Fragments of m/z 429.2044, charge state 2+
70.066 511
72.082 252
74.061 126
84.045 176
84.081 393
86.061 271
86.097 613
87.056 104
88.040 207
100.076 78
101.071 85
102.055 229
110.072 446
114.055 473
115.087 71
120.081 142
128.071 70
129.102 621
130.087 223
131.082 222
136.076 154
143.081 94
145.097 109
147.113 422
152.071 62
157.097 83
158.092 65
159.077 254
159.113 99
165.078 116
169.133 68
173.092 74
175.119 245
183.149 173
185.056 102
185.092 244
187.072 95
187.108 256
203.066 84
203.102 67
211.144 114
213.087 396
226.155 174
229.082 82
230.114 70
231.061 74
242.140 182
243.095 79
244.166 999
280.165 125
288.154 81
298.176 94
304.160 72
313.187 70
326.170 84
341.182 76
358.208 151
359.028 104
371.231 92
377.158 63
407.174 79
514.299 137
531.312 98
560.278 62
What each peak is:
imm. P: 70.066
imm. V: 72.082
imm. K-NH3: 84.081
a1: 86.061
imm. N: 87.056
imm. D: 88.040
b1: 114.055
y1-H2O: 129.102
y1-NH3: 130.087
y1: 147.113
y2-H2O: 226.155
b2: 229.082
y2: 244.166
y3-NH3: 341.182
y3: 358.208
y5: 514.299
Plausible peptides:
1. [+42.0106]-ADDGVNPK 0.99
Modified residues: acetylation on the N-terminus
Explained intensity: 43%
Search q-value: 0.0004
From protein: Small nuclear ribonucleoprotein associated homolog 13 (snu-13, Q21568)
Order not fixed by the main ion series: G4-V5

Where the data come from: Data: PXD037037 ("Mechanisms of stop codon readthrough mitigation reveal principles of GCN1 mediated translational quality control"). Species in the dataset: Caenorhabditis elegans and Homo sapiens. The digesting enzyme was trypsin. Spectra from Q Exactive HF, fragmentation method HCD.